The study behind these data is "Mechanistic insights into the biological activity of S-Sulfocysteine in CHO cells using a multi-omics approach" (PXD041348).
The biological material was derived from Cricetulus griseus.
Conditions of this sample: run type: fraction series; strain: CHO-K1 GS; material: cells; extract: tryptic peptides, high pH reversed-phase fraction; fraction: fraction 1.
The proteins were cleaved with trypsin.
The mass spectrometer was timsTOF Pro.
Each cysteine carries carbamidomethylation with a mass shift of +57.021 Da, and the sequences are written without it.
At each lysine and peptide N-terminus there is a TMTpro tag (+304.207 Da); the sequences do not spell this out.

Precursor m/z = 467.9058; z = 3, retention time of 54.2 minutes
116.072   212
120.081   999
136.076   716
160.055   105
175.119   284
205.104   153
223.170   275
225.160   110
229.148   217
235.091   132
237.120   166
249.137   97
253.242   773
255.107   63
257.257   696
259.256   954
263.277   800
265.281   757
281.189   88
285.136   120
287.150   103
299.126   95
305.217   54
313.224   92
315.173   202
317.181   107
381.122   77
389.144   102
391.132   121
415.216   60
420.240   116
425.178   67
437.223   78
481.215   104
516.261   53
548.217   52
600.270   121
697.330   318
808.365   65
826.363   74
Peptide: DREPYFDR
Assignment confidence: 0.99
Formula: C56[13C]7H93N15[15N]2O19; Error: -3.8 ppm; Intensity explained: 28%; Bond coverage: 6 of 7; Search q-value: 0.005; Residues the ladder does not order: F6-D7
Explained peaks: immonium F (120.08) | immonium Y (136.08) | y1 (175.12) | b1 (420.24) | y3 (437.22) | y4 (600.27) | y5 (697.33) | y6-H2O (808.37) | y6 (826.36)